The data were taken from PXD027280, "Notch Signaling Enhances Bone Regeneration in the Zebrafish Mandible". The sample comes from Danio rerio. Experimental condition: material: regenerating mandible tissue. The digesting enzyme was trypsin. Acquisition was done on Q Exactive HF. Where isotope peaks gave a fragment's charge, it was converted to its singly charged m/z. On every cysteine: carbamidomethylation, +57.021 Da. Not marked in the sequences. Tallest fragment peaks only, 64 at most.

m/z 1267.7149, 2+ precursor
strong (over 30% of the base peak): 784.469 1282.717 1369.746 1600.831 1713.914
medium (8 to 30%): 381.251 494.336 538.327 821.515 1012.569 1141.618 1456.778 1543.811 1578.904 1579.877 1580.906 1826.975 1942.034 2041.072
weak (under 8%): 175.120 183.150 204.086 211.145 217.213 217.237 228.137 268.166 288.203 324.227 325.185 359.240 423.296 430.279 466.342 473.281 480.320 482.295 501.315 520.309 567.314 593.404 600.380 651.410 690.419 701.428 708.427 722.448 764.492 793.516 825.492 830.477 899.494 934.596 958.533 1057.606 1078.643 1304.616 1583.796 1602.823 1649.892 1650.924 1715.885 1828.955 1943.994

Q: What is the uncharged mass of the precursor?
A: Using (m/z − 1.00728) × 2, the mass is 2533.415 Da.

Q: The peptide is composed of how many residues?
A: 25 residues long.

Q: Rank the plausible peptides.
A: GLPLLVDLLGSSSPQVQETVAAALR
Estimated confidence: confident

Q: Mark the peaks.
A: 175.12 is y1, 288.20 is y2, 359.24 is y3, 430.28 is y4, 501.32 is y5, 600.38 is y6, 701.43 is y7, 830.48 is y8, 958.53 is y9, 1057.61 is y10, 1282.72 is y12, 1369.75 is y13, 1456.78 is y14, 1543.81 is y15, 1600.83 is y16, 1713.91 is y17, 1826.98 is y18, 1942.03 is y19, 2041.07 is y20, 268.17 is b3, 381.25 is b4, 494.34 is b5, 593.40 is b6, 708.43 is b7, 821.52 is b8, 934.60 is b9, 1078.64 is b11, 1583.80 is y16-NH3, 690.42 is b7-H2O, 466.34 is a5, 793.52 is a8, 183.15 is int. LP-CO, 211.15 is int. LP, 228.14 is int. QV, 324.23 is int. LPL, 325.19 is int. PQV, 423.30 is int. PLLV, 538.33 is int. PLLVD, 651.41 is int. PLLVDL

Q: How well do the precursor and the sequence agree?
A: That is an error of +1.5 ppm, since the calculated m/z is 1267.7131.

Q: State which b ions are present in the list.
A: b3, b4, b5, b6, b7, b8, b9 and b11.

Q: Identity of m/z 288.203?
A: Identity of m/z 288.203: y2 - the last 2 residues (LR), charge 1+.

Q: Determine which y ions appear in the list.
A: y1, y2, y3, y4, y5, y6, y7, y8, y9, y10, y12, y13, y14, y15, y16, y17, y18, y19 and y20.